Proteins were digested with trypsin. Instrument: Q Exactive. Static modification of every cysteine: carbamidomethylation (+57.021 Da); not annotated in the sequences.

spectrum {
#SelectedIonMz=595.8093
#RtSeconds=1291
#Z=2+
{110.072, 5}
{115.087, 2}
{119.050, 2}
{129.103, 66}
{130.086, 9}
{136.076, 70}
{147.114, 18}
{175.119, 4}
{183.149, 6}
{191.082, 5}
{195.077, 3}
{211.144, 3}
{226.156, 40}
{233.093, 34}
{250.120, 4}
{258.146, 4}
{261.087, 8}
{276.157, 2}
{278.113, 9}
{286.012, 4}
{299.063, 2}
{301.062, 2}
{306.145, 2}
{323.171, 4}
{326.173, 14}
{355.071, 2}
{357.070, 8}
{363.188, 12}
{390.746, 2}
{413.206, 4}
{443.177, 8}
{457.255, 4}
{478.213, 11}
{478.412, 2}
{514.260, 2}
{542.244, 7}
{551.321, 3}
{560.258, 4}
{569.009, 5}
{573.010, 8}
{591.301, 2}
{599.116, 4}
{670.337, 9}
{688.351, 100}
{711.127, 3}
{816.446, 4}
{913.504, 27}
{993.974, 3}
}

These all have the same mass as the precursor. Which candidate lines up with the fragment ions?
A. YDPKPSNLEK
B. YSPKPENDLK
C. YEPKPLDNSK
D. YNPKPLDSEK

D, peptide YNPKPLDSEK.

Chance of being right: 0.99
Peaks accounted for: y1 = 147.114 | y2 = 276.157 | y3 = 363.188 | y4 = 478.213 | y5 = 591.301 | y6 = 688.351 | y7 = 816.446 | y8 = 913.504 | y8++ = 457.255 | b2 = 278.113 | y1-H2O = 129.103 | y1-NH3 = 130.086 | y2-H2O = 258.146 | y6-H2O = 670.337 | b2-NH3 = 261.087 | a2 = 250.120 | int PL-CO = 183.149 | int PL = 211.144 | int PK = 226.156 | int PLD = 326.173 | int PLDS = 413.206 | int PLDSE = 542.244 | int PKPLD = 551.321 | Y immonium = 136.076